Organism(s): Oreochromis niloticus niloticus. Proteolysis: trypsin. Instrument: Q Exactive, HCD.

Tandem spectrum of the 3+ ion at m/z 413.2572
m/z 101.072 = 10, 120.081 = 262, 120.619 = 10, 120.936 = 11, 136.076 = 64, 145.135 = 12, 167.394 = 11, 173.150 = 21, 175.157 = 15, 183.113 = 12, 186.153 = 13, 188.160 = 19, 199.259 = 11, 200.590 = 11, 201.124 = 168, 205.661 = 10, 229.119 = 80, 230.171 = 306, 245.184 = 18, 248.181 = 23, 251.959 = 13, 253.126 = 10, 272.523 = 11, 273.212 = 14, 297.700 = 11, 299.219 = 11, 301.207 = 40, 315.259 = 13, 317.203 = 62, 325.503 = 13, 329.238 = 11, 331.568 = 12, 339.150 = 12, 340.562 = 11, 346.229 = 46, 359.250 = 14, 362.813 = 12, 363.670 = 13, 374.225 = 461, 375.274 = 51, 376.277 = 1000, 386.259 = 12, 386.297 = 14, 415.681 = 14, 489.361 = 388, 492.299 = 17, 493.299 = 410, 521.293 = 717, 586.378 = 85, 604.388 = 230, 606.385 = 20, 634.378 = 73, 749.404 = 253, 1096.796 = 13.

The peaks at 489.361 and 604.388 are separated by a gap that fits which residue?
The gap is 115.027, which matches aspartate (D), residue mass 115.027.

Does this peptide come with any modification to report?
Yes. Modification(s): a TMT 6/10/11-plex tag on the N-terminus and a TMT 6/10/11-plex tag on K7.

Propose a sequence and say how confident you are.
(tmt)-SGFLDLK(tmt) (probable)

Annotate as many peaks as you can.
120.081	imm. F
201.124	int. LD-CO
229.119	int. LD
230.171	cleaved tag
245.184	y2²⁺
317.203	b1
346.229	a2
359.250	y1-NH3
374.225	b2
376.277	y1
489.361	y2
493.299	a3
521.293	b3
586.378	y3-H2O
604.388	y3
606.385	a4
634.378	b4
749.404	b5

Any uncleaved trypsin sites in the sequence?
No, none.

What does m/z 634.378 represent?
At m/z 634.378: b4, corresponding to the first 4 residues (SGFL), charge 1+.

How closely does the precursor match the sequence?
The calculated m/z equals 413.2567; accordingly, the error equals +1.1 ppm.